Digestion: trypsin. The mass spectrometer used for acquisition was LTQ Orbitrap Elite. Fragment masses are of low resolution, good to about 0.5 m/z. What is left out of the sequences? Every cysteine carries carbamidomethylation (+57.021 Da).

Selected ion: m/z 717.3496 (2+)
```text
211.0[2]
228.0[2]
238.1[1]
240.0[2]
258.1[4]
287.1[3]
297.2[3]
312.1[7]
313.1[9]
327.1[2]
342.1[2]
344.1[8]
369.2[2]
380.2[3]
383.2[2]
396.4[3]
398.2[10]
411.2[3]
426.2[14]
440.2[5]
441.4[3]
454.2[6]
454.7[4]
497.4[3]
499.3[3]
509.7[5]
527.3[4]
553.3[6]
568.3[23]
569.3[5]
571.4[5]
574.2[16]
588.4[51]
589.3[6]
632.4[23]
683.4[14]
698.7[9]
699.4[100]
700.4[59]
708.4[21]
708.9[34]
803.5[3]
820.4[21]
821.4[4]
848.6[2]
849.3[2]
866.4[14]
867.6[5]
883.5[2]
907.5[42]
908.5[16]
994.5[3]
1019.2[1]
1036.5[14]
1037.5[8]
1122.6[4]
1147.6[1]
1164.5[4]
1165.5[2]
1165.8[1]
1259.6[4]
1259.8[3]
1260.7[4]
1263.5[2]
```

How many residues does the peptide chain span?
12 amino acid residues.

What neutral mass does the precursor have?
1432.685 Da, from (m/z − 1.00728) × 2.

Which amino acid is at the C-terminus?
Arginine, symbol R.

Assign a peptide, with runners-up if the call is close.
1. GLVQESHDQQHR, 99%

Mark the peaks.
907.5 y7, 568.3 y4, 632.4 y10++, 708.4 p-H2O++, 820.4 y6, 908.5 y7 13C, 574.2 y9-H2O++ or y9-NH3++, 683.4 y5, 1036.5 y8, 866.4 b8, 398.2 b4, 1037.5 y8 13C, 312.1 y2, 454.2 y7++, 569.3 y4 13C, 440.2 y3, 867.6 b8 13C, 527.3 b5, 821.4 y6 13C, 1259.6 b11, 1122.6 b10, 1164.5 y9, 803.5 y6-NH3, 994.5 b9, 380.2 b4-H2O, 499.3 a5, 849.3 b8-NH3, 1165.5 y9 13C

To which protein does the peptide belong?
Uroporphyrin-III c-methyltransferase (BAE27_09860, A0A1E7YLF7), residues 111 to 122.

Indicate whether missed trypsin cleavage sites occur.
None.

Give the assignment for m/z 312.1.
mz=312.1; ion=y2; description=the last 2 residues (HR), charge 1+

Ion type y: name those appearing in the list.
y2, y3, y4, y5, y6, y7, y8, y9 and y10.